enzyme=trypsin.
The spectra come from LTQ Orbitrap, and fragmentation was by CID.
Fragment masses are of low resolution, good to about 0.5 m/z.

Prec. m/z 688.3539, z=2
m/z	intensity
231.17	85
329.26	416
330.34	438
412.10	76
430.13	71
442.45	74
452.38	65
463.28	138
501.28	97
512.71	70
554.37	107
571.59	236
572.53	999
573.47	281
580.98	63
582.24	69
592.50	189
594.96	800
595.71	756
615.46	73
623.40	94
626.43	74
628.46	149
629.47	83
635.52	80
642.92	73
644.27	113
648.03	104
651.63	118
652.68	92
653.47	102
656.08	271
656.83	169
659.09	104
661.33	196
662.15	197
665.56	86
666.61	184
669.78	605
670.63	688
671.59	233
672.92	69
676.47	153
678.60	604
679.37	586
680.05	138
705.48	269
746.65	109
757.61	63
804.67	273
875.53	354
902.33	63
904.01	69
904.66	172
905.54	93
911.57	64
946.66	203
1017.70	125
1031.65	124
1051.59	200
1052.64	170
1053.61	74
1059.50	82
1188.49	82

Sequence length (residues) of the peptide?
It contains 13 residues.

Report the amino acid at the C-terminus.
R, arginine.

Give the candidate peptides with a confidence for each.
ADTAAAAVLEC[Carbamidomethyl]KR [99%]

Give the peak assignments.
572.53 -> b7, 875.53 -> y7, 573.47 -> b7 isotope, 804.67 -> y6, 705.48 -> y5, 946.66 -> y8, 592.50 -> y4, 463.28 -> y3, 1017.70 -> y9, 554.37 -> b7-H2O, 653.47 -> b8-H2O, 501.28 -> b6

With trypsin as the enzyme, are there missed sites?
Missed sites: 1, after K12.

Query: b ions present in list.
b6 and b7.

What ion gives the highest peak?
You are looking at b7 at m/z 572.53, which corresponds to the first 7 residues (ADTAAAA), charge 1+.

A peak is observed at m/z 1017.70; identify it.
Ion: y9. m/z: 1017.70. Corresponds to the last 9 residues (AAAVLECKR), charge 1+.